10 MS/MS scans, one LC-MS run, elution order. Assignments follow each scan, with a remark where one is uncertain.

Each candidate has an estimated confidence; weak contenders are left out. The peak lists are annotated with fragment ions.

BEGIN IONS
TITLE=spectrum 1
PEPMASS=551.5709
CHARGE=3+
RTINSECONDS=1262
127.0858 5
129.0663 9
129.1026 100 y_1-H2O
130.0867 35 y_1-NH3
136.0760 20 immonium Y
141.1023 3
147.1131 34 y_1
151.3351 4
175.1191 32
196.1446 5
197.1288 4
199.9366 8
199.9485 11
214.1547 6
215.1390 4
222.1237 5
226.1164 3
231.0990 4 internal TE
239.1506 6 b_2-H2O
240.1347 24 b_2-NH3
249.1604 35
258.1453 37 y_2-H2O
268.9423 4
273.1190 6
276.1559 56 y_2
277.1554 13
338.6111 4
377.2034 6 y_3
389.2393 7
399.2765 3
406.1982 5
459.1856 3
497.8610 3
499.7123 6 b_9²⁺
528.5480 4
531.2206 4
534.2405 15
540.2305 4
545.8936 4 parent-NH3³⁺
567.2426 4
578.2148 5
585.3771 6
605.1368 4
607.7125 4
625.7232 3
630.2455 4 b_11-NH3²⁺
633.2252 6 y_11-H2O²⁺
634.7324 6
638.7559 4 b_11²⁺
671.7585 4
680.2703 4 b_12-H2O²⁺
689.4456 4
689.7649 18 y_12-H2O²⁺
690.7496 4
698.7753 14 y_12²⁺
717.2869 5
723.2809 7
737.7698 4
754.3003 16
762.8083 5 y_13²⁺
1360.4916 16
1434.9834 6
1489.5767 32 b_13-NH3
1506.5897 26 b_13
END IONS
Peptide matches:
1) KQIEASSSEYDTEK + a calcium ion in place of two protons (+37.947 Da) (site open)	40%

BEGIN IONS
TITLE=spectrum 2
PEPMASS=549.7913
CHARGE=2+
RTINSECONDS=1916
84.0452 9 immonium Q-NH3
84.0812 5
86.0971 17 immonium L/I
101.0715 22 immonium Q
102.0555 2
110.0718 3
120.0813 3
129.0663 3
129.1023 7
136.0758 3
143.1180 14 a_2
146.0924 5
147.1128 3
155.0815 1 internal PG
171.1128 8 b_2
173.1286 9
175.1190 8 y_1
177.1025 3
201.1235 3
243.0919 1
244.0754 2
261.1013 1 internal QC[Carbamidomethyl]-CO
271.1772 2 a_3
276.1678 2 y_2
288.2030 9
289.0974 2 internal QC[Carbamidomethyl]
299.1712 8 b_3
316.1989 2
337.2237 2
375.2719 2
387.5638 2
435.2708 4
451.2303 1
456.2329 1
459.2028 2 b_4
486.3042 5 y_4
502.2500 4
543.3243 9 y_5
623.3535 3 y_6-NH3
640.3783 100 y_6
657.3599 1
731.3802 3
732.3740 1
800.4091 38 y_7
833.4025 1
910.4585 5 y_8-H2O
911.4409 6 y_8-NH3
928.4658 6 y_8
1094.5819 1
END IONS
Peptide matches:
1) GLQC[Carbamidomethyl]PGPITR	99%
Intensity explained: 76%
Peptide ends: one end was not made by the enzyme

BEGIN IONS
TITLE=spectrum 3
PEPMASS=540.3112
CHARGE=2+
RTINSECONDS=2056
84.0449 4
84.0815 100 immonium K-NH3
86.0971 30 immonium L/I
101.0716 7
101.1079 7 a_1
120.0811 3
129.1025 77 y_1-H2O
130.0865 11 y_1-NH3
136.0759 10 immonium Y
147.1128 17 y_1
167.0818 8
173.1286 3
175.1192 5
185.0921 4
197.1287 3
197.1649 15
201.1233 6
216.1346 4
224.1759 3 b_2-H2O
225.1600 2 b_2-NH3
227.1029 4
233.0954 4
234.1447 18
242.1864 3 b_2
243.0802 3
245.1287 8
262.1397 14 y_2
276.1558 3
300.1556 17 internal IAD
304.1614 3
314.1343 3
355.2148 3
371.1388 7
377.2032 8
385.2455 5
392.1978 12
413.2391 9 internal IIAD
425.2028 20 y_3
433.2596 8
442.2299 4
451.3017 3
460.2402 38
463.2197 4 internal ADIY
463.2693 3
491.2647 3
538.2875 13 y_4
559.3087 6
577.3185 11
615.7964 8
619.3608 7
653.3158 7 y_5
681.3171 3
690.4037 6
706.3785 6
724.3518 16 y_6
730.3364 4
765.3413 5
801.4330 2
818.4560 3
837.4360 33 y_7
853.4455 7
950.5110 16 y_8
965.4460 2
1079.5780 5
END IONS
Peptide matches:
1) KIIADIYDK selected as M+1	99%
Intensity explained: 60%

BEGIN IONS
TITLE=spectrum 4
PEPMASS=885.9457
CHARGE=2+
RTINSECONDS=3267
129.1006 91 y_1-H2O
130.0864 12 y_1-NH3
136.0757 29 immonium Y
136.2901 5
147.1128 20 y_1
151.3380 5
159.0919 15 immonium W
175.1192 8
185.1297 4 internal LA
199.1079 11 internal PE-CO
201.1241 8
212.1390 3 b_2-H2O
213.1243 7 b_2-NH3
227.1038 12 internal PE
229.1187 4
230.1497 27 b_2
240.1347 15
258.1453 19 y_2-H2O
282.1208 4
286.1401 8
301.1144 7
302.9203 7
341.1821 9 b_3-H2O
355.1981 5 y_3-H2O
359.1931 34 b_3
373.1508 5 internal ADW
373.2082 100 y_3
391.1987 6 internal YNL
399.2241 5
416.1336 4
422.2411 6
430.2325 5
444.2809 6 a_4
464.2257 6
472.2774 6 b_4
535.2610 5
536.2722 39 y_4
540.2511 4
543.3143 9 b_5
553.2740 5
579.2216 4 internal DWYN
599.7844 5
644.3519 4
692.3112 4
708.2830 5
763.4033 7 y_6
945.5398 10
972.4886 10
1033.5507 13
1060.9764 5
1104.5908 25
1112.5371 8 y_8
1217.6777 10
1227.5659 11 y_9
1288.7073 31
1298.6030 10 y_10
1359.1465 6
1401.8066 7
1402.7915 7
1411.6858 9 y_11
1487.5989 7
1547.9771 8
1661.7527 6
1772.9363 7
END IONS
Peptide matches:
1) TKELADWYNLYPEK selected as M+1	99%
Intensity explained: 65%

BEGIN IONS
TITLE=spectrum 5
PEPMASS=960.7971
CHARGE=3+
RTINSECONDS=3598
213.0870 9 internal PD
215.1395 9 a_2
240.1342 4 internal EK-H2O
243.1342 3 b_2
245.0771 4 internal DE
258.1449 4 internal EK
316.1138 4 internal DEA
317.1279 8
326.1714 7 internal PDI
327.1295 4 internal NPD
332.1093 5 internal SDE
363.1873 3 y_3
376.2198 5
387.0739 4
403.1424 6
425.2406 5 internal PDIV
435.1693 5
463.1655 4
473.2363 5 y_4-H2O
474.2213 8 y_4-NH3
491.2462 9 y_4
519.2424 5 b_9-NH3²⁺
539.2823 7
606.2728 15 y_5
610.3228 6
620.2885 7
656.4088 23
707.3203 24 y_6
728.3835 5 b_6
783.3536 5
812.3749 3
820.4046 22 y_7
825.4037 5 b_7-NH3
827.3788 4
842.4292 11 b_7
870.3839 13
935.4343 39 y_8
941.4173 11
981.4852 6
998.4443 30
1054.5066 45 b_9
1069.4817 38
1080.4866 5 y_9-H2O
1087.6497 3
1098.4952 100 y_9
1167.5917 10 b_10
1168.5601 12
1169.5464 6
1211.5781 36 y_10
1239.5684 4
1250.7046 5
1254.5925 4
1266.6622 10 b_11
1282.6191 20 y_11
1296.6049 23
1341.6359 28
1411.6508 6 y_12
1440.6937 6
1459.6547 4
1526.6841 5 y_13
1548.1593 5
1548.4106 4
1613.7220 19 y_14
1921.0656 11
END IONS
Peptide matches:
1) IEKVEENPDIVSDEAIYDLTDQTDK selected as M+1	99%
Intensity explained: 61%

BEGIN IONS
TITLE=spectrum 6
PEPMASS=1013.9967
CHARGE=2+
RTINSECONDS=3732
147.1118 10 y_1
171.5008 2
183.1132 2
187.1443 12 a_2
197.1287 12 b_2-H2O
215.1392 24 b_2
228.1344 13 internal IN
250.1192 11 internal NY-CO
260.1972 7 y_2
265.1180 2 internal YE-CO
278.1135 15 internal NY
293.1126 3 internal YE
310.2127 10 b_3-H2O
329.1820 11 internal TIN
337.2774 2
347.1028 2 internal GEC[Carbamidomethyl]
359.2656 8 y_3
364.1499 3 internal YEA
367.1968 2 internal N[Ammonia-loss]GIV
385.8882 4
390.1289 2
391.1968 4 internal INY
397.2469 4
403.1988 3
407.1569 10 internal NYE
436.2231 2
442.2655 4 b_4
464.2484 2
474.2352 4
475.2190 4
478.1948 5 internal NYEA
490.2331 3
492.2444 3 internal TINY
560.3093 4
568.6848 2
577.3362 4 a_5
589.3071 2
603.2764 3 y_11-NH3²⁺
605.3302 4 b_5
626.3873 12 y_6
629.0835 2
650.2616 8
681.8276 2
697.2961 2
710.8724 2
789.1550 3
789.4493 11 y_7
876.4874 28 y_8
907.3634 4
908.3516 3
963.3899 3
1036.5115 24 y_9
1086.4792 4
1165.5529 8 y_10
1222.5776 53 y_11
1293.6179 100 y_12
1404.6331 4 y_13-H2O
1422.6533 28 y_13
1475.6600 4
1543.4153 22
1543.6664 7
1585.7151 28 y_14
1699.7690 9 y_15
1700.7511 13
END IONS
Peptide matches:
1) LTINYEAGEC[Carbamidomethyl]SYN[Ammonia-loss]GIVLK	70%

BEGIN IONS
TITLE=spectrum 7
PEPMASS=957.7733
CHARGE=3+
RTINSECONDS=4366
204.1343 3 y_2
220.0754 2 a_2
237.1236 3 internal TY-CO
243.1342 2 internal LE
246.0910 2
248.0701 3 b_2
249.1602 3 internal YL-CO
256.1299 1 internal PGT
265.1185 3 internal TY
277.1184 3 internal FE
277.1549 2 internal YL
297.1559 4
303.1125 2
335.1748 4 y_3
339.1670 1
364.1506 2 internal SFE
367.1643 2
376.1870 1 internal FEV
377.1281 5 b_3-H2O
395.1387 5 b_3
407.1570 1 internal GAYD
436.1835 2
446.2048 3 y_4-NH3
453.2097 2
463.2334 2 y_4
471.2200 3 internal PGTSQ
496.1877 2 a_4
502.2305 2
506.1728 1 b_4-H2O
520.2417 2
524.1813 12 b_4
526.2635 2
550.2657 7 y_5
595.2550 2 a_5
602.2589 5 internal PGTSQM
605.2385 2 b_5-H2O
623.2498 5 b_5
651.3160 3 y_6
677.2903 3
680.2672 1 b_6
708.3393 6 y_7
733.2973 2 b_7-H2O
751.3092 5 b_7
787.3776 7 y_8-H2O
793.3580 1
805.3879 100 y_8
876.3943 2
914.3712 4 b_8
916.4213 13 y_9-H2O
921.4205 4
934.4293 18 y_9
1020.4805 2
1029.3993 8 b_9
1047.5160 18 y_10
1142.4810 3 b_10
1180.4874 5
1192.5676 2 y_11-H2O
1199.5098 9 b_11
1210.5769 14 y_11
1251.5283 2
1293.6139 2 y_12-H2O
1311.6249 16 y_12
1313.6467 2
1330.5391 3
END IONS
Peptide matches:
1) C[Carbamidomethyl]SFEVGAYDLGM[Oxidation]NVTYLEPGTSQMGK selected as M+1	85%
Intensity explained: 88%

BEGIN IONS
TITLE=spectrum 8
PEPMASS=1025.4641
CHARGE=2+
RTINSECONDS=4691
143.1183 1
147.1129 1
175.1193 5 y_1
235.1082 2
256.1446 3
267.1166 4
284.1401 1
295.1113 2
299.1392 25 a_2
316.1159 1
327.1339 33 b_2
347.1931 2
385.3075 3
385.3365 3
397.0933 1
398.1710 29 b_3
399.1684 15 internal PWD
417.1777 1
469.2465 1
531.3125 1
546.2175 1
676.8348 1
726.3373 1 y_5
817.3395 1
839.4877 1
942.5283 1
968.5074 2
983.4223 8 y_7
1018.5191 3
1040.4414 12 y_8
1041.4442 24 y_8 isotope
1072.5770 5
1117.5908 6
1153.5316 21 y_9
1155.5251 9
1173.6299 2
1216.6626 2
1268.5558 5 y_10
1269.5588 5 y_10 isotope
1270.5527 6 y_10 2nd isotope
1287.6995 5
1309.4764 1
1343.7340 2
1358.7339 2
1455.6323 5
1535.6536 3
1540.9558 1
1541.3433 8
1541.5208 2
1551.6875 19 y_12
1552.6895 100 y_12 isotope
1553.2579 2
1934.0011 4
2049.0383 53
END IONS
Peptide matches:
1) YYAVPWDIGPC[Carbamidomethyl]AWMYR selected as M+2	99%
Intensity explained: 67%

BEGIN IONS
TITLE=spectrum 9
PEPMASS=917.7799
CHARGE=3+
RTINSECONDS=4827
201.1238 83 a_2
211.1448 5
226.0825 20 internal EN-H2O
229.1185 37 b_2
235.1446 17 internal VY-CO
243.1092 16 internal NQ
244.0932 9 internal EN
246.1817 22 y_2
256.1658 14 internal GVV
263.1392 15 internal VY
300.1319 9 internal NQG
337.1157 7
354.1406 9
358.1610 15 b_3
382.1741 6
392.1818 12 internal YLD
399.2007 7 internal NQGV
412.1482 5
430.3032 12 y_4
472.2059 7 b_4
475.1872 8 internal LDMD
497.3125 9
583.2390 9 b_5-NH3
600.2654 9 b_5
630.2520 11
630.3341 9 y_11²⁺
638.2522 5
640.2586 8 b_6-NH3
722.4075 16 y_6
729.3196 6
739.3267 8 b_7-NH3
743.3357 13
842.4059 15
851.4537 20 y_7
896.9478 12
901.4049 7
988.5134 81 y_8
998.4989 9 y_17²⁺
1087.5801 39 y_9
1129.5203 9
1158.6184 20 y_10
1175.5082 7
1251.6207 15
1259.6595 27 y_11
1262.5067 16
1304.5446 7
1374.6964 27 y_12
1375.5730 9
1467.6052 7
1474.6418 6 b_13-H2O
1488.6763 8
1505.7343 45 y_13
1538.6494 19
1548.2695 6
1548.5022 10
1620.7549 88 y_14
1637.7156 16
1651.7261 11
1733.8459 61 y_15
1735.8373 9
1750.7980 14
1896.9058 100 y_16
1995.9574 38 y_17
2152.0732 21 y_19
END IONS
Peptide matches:
1) DLENQGVVYLDMDTAVHEYEAIVK	99%
Intensity explained: 78%
Peptide ends: one end was not made by the enzyme

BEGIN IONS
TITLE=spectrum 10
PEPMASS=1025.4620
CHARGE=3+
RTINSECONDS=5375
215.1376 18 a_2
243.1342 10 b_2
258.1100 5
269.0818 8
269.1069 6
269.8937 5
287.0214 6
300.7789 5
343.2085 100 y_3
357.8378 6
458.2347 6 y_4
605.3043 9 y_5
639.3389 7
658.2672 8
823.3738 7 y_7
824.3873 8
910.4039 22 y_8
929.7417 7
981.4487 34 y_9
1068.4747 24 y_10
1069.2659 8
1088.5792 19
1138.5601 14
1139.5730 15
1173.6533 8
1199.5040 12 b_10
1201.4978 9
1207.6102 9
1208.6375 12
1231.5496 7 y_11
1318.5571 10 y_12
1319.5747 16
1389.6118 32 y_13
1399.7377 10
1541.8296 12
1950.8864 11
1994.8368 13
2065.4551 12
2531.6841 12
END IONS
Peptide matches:
1) LESAYYDLEDIASN[Deamidated]VASYSASMSFDPAR selected as M+1	65%
2) LESAYYDLEDIASNVASYSASMSFDPAR selected as M+2	20%

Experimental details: Sample conditions: organism: Treponema phagedenis; material: cell pellet. The protease here was trypsin. The instrument in this experiment was Q Exactive.